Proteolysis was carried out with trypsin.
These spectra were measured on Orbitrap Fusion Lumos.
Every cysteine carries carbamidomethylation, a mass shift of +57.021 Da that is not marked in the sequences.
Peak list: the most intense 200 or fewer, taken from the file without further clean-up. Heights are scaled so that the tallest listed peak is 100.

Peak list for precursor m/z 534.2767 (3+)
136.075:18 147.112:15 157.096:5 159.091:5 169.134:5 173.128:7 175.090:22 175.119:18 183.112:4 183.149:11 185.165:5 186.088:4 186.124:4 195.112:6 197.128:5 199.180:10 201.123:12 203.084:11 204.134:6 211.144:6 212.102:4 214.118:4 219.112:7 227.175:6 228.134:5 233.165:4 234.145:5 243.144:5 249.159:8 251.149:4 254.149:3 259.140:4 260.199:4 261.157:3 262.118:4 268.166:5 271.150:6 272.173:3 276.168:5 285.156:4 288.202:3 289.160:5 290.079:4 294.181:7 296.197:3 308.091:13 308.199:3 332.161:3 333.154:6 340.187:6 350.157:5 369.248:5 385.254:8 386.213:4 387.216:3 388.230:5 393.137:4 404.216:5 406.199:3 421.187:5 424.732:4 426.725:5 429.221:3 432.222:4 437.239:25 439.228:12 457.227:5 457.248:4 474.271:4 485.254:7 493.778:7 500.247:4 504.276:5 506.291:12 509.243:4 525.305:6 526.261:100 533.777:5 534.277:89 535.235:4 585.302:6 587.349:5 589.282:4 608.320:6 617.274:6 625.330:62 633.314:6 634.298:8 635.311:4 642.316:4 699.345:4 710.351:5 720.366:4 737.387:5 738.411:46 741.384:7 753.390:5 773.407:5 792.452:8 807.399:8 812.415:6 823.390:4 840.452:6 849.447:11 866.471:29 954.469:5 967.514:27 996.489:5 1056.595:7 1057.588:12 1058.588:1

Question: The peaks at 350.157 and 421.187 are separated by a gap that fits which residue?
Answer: The separation is 71.030, consistent with alanine (A) at residue mass 71.037.

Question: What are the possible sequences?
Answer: AMFANVTQLVSYTR
Confidence: 99%
Other contenders: none

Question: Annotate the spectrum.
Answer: 175.12 (y1); 276.17 (y2); 439.23 (y3); 526.26 (y4); 625.33 (y5); 738.41 (y6); 866.47 (y7); 967.51 (y8); 203.08 (b2); 350.16 (b3); 421.19 (b4); 634.30 (b6); 259.14 (y2-NH3); 849.45 (y7-NH3); 424.73 (y7-H2O++); 617.27 (b6-NH3); 175.09 (a2); 534.28 (prec+++); 173.13 (internal-VT-CO); 183.11 (internal-VT-H2O); 186.09 (internal-AN); 186.12 (internal-NV-CO); 201.12 (internal-VT); 214.12 (internal-NV); 219.11 (internal-FA); 285.16 (internal-ANV); 333.15 (internal-FAN); 432.22 (internal-FANV); 136.08 (Y immonium)

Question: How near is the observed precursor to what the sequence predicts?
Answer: The error is +0.2 ppm relative to the theoretical m/z of 534.2766.

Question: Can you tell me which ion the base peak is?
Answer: m/z 526.261 = y4; the last 4 residues (SYTR), charge 1+.

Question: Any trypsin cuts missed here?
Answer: Missed cleavages: none.

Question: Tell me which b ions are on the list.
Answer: b2, b3, b4 and b6.